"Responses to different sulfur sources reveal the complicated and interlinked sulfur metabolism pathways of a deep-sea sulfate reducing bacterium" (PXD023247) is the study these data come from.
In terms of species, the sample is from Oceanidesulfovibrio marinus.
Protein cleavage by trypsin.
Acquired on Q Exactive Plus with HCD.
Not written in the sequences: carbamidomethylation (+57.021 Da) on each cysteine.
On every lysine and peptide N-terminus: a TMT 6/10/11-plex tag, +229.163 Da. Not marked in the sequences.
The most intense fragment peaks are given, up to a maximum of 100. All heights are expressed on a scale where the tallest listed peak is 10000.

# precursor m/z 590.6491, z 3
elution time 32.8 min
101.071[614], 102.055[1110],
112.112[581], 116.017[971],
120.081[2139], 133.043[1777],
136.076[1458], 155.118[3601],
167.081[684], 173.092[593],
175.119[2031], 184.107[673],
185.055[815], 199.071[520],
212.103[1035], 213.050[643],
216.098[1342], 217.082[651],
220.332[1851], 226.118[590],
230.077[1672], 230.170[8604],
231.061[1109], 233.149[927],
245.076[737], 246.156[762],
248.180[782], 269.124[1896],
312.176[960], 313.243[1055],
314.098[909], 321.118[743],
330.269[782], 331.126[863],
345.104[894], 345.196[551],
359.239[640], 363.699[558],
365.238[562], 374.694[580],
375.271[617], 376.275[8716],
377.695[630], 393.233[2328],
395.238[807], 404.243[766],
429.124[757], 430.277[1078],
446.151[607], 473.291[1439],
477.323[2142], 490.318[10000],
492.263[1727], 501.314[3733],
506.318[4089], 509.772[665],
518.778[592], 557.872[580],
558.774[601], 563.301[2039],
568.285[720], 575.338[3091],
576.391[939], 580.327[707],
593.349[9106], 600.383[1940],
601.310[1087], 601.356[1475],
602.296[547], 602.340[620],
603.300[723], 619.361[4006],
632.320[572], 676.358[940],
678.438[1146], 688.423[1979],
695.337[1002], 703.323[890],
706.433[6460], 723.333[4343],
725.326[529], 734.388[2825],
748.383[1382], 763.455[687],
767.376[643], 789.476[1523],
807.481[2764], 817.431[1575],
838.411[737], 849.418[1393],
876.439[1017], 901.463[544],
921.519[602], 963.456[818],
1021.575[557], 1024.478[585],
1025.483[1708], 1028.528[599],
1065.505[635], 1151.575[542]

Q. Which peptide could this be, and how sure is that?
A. YLSLTNDDENK 0.99

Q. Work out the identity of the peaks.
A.
y2: 490.318
b3: 593.349
y1: 376.275
tag ion: 230.170
b4: 706.433
b2: 506.318
y3: 619.361
b3-H2O: 575.338
y4: 734.388
b5: 807.481
b1: 393.233
b4-H2O: 688.423
int(ND): 230.077
b5-H2O: 789.476
y3-H2O: 601.356
immonium Y: 136.076
y2-NH3: 473.291
y5: 849.418
int(TN): 216.098
a4: 678.438
immonium E: 102.055
int(DD): 231.061
int(NDD): 345.104
int(TND): 331.126
y6: 963.456
int(DE): 245.076
int(DE-CO): 217.082
y3-NH3: 602.340
int(TNDD): 446.151
b6: 921.519
a1: 365.238
b8: 1151.575

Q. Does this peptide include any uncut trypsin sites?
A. No.

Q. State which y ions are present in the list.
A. y1, y2, y3, y4, y5 and y6.